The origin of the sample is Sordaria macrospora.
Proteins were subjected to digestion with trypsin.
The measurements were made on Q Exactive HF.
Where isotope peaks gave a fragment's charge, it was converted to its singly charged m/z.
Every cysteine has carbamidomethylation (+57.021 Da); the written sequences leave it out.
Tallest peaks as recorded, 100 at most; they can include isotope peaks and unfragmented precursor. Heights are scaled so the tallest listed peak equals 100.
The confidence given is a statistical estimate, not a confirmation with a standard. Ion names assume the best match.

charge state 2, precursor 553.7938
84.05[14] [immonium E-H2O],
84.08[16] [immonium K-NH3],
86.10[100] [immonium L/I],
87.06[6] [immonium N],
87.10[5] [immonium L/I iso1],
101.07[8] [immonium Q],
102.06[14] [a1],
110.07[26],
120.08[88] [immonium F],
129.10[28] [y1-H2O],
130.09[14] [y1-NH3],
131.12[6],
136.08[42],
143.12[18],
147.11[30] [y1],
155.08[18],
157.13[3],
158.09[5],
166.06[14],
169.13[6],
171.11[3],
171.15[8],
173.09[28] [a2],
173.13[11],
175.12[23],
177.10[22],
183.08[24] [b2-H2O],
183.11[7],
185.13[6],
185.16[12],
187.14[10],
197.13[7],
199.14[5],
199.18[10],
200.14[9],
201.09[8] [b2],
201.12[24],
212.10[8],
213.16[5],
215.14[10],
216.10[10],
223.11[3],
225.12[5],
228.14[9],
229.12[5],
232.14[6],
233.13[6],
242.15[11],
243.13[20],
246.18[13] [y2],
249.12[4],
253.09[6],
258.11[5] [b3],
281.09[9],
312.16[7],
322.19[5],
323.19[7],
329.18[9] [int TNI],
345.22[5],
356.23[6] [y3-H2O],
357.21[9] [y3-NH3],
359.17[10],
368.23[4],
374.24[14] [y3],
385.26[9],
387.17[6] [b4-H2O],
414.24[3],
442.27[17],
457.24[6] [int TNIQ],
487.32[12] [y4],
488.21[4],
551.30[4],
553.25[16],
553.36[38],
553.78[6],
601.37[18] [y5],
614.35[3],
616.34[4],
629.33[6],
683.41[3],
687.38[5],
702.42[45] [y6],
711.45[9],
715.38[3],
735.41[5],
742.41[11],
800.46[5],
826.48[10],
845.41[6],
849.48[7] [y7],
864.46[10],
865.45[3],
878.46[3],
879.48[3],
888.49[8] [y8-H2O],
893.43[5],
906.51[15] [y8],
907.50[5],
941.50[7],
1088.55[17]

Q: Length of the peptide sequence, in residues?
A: A total of 10 residues.

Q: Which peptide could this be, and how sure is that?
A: EAGFTNIQVK [confident]

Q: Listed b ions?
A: b2 and b3.

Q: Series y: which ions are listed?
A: y1, y2, y3, y4, y5, y6, y7 and y8.